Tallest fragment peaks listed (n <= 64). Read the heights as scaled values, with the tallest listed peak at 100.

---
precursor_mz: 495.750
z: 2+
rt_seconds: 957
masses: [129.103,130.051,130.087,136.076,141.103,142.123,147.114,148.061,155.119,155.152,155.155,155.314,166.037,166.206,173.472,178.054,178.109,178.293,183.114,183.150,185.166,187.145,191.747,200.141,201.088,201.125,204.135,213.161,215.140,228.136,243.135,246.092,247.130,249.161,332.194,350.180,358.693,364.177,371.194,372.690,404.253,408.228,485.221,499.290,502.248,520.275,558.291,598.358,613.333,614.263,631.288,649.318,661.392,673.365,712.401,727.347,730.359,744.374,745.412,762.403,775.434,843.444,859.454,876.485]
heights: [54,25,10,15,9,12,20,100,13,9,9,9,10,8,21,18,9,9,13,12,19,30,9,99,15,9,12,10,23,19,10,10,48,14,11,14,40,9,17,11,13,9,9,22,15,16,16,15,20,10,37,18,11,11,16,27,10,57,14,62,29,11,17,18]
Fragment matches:
148.061  y1 +E
247.130  y2 +V
745.412  y6
859.454  y7 +N
246.092  b2 +MN
502.248  b4 +KQ
631.288  b5 +E
744.374  b6 +L
372.690  b6++
843.444  b7 +V
130.051  y1-H2O
485.221  b4-NH3
614.263  b5-NH3
727.347  b6-NH3
364.177  b6-NH3++
371.194  int(QEL)
499.290  int(KQEL)
Candidates:
1. MNKQELVE | 0.99
Modified residues: none | Molecular formula: C41H71N11O15S | Explained intensity: 34% | Bond coverage: 6 of 7 | Protein match: DNA-binding protein HU-alpha (hup, Q1Q4Q2) | Location: 1-8 | Species: Kuenenia stuttgartiensis | Precursor neutral mass: 989.485 Da | Residues the ladder does not order: K3-Q4

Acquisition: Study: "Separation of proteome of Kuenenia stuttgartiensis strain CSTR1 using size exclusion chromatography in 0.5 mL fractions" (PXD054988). The sample was sourced from Candidatus Kuenenia stuttgartensis. The peptides result from digestion with trypsin. Spectra from Orbitrap Fusion, fragmentation method HCD.